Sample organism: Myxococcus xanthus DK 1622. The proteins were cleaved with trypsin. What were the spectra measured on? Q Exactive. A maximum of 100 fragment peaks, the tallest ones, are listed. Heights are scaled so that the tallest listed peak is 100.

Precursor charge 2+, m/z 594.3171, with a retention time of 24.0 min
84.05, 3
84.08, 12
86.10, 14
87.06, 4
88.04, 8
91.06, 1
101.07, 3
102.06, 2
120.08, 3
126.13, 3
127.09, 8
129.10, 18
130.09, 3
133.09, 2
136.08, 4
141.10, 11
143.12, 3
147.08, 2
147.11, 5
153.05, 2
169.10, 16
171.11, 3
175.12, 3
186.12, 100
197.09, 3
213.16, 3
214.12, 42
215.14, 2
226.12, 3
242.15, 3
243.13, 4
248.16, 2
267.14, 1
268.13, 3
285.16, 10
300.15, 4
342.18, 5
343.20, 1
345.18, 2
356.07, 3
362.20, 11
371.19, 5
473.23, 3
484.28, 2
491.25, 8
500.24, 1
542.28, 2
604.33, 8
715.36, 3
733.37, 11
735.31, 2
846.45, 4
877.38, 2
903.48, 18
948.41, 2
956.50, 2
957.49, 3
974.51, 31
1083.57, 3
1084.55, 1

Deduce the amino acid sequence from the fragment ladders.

The precursor m/z of 594.3171 at charge 2+ translates to a neutral mass of 1186.620 Da.

The y ions, taken from the C-terminus, build up from water plus a proton (19.018):
y1 147.11: +128.09 = K
y2 248.16: +101.05 = T
y3 362.20: +114.04 = N
y4 491.25: +129.05 = E
y5 604.33: +113.08 = L/I
y6 733.37: +129.04 = E
y7 846.45: +113.08 = L/I
y8 903.48: +57.03 = G
y9 974.51: +71.03 = A
Last y -> MH+ (whole peptide): 213.12 = tentatively G + R, or N + V, order unknown

Reading from the N-terminal end, the b series starts at a proton (1.007):
b2 214.12: +213.11 = tentatively G + R, or N + V, order unknown
b3 285.16: +71.04 = A
b4 342.18: +57.02 = G

Result: [213.11]AGLELENTK, incomplete where a mass is shown. L is written for L/I.

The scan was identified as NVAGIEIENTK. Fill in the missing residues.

213.11 Da is NV, whose residues add up to 213.111.
The whole peptide comes to 1186.619 Da, against 1186.620 measured.

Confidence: almost certain
Peak annotations: 186.12 is a_2 | 214.12 is b_2 | 974.51 is y_9 | 903.48 is y_8 | 129.10 is y_1-H2O | 86.10 is Imm-L/I | 84.08 is Imm-K-NH3 | 733.37 is y_6 | 362.20 is y_3 | 285.16 is b_3 | 604.33 is y_5 | 491.25 is y_4 | 147.11 is y_1 | 342.18 is b_4 | 371.19 is int(AGIE) | 243.13 is int(IE) | 87.06 is a_1 | 300.15 is int(GIE) | 846.45 is y_7 | 84.05 is Imm-E-H2O | 171.11 is int(VA) | 130.09 is y_1-NH3 | 143.12 is int(VA-CO) | 715.36 is y_6-H2O | 268.13 is b_3-NH3 | 242.15 is int(AGI) | 197.09 is b_2-NH3 | 957.49 is y_9-NH3 | 473.23 is y_4-H2O | 102.06 is Imm-E | 248.16 is y_2 | 345.18 is y_3-NH3 | 956.50 is y_9-H2O | 215.14 is int(IE-CO) | 267.14 is b_3-H2O